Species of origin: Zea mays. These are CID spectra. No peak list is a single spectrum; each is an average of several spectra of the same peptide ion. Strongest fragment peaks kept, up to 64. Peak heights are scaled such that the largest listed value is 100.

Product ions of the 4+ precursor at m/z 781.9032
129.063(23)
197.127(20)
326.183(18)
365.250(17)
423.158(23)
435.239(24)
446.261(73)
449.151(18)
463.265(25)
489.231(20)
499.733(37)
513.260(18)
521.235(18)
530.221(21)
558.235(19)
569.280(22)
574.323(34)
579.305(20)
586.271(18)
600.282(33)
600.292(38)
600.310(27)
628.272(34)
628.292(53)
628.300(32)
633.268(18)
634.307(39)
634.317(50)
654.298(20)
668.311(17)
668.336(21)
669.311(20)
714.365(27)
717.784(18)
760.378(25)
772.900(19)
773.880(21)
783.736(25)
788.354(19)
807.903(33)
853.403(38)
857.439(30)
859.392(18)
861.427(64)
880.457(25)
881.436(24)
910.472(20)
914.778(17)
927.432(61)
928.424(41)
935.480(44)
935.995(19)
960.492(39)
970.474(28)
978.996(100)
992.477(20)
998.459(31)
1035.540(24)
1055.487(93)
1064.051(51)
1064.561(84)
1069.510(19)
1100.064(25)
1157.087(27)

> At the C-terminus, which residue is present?
R, arginine.

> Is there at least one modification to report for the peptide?
Modifications to report: none.

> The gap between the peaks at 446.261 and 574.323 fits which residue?
Observed difference: 128.062. Matching residue: glutamine (Q). Residue mass: 128.059.

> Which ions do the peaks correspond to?
446.261 y4 | 574.323 y5 | 760.378 y7 | 861.427 y8 | 960.492 y9 | 807.903 y14++ | 857.439 y15++ | 935.480 y17++ | 978.996 y18++ | 1035.540 y19++ | 1064.051 y20++ | 1157.087 y22++ | 129.063 b2 | 628.292 b7 | 927.432 b10 | 998.459 b11 | 1055.487 b12 | 970.474 y18-NH3++ | 600.292 a7 | 928.424 b10 M+1 | 935.995 y17++ M+1 | 1064.561 y20++ M+1

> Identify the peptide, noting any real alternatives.
1. GAAAVEELADAGLSGVVFHQLEVTDAQSIAR (0.99)

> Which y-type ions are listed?
y4, y5, y7, y8, y9, y14, y15, y17, y18, y19, y20 and y22.

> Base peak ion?
m/z 978.996 represents y18++, namely the last 18 residues (SGVVFHQLEVTDAQSIAR), charge 2+.

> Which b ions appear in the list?
b2, b7, b10, b11 and b12.